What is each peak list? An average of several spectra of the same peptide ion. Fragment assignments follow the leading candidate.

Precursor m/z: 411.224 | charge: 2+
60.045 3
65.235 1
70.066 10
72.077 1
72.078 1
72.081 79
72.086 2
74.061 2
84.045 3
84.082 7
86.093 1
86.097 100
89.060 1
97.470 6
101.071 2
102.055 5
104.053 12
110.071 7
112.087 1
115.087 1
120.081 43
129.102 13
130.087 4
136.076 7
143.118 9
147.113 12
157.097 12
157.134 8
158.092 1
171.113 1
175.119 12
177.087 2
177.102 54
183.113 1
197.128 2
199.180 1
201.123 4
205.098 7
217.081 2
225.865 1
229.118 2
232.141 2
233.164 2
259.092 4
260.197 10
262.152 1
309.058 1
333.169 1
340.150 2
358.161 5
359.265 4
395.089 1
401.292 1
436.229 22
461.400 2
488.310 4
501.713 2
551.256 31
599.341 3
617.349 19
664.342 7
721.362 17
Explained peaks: [(147.11, "y1"), (260.20, "y2"), (359.27, "y3"), (488.31, "y4"), (617.35, "y5"), (205.10, "b2"), (129.10, "y1-H2O"), (130.09, "y1-NH3"), (599.34, "y5-H2O"), (177.10, "a2"), (201.12, "internal-EV-CO"), (229.12, "internal-EV"), (259.09, "internal-EE"), (340.15, "internal-EEV-H2O"), (358.16, "internal-EEV"), (72.08, "imm. V"), (84.05, "imm. E-H2O"), (84.08, "imm. K-NH3"), (86.10, "imm. L/I"), (102.06, "imm. E"), (120.08, "imm. F")]
Possible peptides:
1) GFEEVLK, very strong
Modifications: none | Calculated monoisotopic mass: 820.4331 Da | Matched intensity: 65% | Bond coverage: 5 of 6 | Organism: Escherichia coli | Order taken from the database: G1-F2

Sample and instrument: The biological source of the sample is Escherichia coli. Fragmentation by HCD.